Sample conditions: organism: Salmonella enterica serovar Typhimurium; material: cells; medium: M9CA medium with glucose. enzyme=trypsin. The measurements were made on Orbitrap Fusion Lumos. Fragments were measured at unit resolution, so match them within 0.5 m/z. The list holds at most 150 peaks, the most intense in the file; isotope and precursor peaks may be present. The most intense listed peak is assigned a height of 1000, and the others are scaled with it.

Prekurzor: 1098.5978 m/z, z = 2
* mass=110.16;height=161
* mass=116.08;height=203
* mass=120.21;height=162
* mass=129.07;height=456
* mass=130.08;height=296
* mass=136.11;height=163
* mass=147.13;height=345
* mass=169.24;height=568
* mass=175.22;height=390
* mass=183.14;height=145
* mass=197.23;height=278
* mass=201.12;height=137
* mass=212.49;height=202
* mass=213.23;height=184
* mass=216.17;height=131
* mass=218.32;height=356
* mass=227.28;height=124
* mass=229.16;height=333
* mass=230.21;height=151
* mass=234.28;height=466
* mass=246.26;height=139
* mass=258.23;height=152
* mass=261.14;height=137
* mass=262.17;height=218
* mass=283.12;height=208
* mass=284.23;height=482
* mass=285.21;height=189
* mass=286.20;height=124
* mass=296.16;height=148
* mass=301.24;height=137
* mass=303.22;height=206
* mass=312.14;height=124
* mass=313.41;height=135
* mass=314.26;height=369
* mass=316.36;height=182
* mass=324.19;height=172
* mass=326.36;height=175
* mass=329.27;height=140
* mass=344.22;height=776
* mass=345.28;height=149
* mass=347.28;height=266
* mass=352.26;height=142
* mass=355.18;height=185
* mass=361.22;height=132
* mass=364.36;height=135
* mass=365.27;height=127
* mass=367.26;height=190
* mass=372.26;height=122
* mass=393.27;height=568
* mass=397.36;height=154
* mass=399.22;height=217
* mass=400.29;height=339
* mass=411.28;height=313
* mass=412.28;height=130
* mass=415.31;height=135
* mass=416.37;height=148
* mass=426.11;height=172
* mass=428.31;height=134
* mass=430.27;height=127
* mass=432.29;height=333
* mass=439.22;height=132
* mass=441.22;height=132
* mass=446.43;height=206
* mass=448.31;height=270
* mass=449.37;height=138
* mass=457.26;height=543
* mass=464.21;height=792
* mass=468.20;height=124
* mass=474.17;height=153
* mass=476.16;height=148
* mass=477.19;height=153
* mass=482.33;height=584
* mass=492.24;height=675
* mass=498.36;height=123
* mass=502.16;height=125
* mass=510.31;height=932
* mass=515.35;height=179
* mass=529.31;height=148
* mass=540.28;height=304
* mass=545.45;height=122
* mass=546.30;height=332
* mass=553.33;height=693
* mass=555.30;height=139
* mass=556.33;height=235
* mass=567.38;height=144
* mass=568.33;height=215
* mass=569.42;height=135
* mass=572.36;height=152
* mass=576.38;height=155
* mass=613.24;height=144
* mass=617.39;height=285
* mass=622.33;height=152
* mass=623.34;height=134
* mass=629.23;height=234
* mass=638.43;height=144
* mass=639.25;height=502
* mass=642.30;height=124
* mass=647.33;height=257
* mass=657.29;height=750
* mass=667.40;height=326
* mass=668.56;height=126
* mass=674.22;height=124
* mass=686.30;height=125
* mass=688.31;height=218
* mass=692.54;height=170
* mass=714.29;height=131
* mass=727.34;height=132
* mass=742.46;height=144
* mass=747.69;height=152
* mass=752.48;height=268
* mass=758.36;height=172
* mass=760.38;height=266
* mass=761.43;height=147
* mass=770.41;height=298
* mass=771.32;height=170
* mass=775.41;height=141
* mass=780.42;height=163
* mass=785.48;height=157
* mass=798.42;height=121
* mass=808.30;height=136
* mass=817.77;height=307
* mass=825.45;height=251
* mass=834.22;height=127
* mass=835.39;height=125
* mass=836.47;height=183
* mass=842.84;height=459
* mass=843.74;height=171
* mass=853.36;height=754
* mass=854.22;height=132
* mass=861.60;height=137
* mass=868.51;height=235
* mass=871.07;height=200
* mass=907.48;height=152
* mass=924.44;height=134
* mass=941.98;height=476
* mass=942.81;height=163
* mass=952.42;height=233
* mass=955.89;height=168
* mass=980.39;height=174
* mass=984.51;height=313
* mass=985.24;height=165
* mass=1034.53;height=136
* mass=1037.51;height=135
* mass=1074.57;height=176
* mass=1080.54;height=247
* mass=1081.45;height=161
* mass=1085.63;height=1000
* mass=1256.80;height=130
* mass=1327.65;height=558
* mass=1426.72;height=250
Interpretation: (+26)-EGTPVFLVGGKPEVLAQTEAK
Match confidence: 0.90
PTMs: an acetaldehyde adduct on the N-terminus
Precursor error: -1.2 ppm
Explained intensity: 30%
Bonds covered: 15 of 20
Order taken from the database: E1-G2, G9-K11, P12-V14
Labelled peaks:
  120.21 imm(F)
  129.07 y1-18
  147.13 y1
  213.23 b2
  218.32 y2
  296.16 b3-18
  314.26 b3
  347.28 y3
  393.27 b4-18
  411.28 b4
  448.31 y4
  482.33 a5
  492.24 b5-18
  510.31 b5
  576.38 y5
  639.25 b6-18
  647.33 y6
  657.29 b6
  742.46 a7 or y7-18
  752.48 b7-18
  760.38 y7
  761.43 y7+i
  770.41 b7
  771.32 b7+i
  941.98 y18^2
  1085.63 y10
  1327.65 y13
  1426.72 y14